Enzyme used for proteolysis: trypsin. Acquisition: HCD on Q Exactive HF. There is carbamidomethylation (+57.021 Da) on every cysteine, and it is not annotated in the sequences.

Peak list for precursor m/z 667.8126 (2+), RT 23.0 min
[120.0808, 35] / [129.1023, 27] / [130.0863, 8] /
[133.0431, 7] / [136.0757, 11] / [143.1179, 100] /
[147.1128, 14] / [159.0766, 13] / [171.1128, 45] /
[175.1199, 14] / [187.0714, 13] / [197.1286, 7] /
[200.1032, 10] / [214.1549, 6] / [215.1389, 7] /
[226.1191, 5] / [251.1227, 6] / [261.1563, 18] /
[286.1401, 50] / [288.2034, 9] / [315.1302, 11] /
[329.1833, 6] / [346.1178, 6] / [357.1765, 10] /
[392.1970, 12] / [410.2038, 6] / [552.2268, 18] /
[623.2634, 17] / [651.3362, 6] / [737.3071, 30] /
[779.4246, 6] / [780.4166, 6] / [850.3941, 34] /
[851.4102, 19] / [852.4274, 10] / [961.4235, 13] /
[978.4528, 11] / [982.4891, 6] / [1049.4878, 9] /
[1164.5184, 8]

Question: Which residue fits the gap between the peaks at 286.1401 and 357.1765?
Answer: The separation is 71.0364, consistent with alanine (A) at residue mass 71.0371.

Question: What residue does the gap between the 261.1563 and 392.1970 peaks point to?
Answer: The spacing comes out at 131.0407. That corresponds to methionine (M), residue mass 131.0405.

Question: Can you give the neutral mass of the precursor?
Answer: (m/z − 1.00728) × 2 = 1333.611 Da.

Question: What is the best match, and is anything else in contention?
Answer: GLDAQLNACMNK 99%

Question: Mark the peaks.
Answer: a2 (143.1179), b3 (286.1401), b2 (171.1128), y7 (850.3941), y6 (737.3071), y1-H2O (129.1023), y4 (552.2268), y2 (261.1563), y5 (623.2634), y1 (147.1128), internal DA (187.0714), internal DA-CO (159.0766), y8-NH3 (961.4235), y3 (392.1970), internal DAQ (315.1302), y8 (978.4528), internal AQ (200.1032), b4 (357.1765), y9 (1049.4878), y10 (1164.5184), y1-NH3 (130.0863), Imm-C(cam) (133.0431), internal NAC (346.1178), a4 (329.1833)

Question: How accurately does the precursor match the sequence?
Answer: Calculated m/z 667.8132 implies an error of -0.9 ppm.